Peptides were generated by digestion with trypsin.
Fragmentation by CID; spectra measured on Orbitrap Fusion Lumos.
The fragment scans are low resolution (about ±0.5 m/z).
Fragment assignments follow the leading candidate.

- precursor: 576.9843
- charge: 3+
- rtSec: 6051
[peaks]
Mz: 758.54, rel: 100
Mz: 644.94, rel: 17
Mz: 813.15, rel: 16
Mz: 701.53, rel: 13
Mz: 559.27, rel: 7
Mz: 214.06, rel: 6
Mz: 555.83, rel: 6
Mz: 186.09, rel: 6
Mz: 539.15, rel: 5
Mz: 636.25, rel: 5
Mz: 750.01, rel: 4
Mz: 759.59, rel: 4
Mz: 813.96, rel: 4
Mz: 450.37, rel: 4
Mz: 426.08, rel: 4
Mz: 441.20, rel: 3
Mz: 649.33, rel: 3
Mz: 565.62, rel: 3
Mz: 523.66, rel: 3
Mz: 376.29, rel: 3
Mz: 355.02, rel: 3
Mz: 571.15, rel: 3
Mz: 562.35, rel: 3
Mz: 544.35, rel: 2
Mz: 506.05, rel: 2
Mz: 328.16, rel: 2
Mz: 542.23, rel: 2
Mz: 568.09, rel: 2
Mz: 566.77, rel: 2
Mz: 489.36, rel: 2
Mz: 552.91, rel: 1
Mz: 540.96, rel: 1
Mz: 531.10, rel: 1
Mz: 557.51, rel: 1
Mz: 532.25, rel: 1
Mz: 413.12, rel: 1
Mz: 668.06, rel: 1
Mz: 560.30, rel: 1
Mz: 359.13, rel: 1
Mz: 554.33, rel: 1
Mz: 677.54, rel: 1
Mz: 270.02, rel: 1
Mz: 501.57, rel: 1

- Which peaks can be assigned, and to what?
  y1 376.29
y2 562.35
y3 649.33
y5²⁺ 450.37
y8²⁺ 644.94
y9²⁺ 701.53
y10²⁺ 758.54
b2 214.06
b3 328.16
b4 441.20
y2-H2O 544.35
a2 186.09

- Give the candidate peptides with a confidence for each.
  NVNIQNFHISWK[TMT6plex] (confidence 99%)

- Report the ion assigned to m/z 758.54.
  m/z 758.54: y10²⁺, the last 10 residues (NIQNFHISWK), charge 2+.